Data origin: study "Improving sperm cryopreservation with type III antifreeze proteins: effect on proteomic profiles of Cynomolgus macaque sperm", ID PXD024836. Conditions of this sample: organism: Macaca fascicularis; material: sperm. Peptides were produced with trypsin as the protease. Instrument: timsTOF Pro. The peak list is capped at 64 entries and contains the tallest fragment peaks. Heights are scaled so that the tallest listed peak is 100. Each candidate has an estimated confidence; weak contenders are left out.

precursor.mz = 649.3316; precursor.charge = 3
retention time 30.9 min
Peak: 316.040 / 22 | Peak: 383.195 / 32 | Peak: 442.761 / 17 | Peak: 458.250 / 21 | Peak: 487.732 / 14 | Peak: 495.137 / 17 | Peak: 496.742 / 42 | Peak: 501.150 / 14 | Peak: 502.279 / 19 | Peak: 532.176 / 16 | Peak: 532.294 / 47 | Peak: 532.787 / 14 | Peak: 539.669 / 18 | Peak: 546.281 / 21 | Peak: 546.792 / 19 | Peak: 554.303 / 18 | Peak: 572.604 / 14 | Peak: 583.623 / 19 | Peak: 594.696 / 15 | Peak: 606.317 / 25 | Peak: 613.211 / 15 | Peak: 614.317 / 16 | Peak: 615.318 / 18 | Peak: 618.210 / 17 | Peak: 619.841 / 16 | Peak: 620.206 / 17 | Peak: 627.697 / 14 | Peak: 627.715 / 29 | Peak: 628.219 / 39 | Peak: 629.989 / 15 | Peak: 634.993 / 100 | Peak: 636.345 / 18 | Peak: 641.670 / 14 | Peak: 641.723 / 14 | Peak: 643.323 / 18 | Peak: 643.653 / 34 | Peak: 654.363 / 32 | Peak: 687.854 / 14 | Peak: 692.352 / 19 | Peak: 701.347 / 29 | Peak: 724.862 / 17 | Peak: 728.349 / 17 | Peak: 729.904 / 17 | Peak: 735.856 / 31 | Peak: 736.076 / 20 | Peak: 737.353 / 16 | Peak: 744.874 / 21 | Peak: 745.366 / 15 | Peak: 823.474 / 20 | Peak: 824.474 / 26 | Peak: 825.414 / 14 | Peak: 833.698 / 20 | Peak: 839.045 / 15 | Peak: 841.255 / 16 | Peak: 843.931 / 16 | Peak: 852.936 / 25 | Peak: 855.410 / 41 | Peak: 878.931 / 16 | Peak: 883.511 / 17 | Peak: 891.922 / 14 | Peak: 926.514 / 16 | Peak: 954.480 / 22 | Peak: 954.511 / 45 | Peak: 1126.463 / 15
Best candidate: RPEK(carb)VIGMHYFSPVDK
Confidence: 0.85
Calculated monoisotopic mass: 1944.9880 Da | Mass error: -7.7 ppm | Explained intensity: 33% | Bond coverage: 8 of 15 | Order taken from the database: R1-E3, V5-G7, P13-K16
Peak annotations:
b3: 383.20
y4: 458.25
y8-18^2+: 487.73
y8^2+: 496.74
b9^2+: 546.28
b4: 554.30
b5-17: 636.35
precursor-18^3+: 643.32
precursor-17^3+: 643.65
y12-18^2+: 687.85
y6: 692.35
b11^2+: 701.35
b12-18^2+: 735.86
b12^2+: 744.87
b7: 823.47
y7: 855.41
b15-17^2+: 891.92
a8: 926.51
b8: 954.51